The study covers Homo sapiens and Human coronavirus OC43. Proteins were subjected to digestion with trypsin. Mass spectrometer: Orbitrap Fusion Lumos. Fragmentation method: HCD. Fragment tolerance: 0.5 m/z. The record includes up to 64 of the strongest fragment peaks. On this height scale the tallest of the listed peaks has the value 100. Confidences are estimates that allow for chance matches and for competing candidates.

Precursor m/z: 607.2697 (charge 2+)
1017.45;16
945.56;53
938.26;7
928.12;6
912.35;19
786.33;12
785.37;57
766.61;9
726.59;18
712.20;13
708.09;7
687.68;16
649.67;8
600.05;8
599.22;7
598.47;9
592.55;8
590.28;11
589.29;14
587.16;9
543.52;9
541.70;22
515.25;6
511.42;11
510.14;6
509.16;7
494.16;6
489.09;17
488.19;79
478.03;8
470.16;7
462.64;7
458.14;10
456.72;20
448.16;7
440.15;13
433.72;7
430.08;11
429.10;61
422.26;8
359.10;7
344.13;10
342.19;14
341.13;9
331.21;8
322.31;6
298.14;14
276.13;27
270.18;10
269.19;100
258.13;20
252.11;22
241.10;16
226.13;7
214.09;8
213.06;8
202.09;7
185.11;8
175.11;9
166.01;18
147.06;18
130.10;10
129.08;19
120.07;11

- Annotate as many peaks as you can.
  129.08,y1-H2O
147.06,y1
241.10,a2
258.13,y2-H2O
269.19,b2
276.13,y2
429.10,b3
430.08,b3 isotope
470.16,y4-H2O
488.19,y4
489.09,y4 isotope
509.16,b4-NH3
541.70,y9^2+
587.16,y5
598.47,parent-H2O^2+
785.37,y7
786.33,y7 isotope
938.26,b8
945.56,y8

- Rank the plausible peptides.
  MHC[Carbamidomethyl]PTVPDEK
Conf.: 99%
Also possible: n/a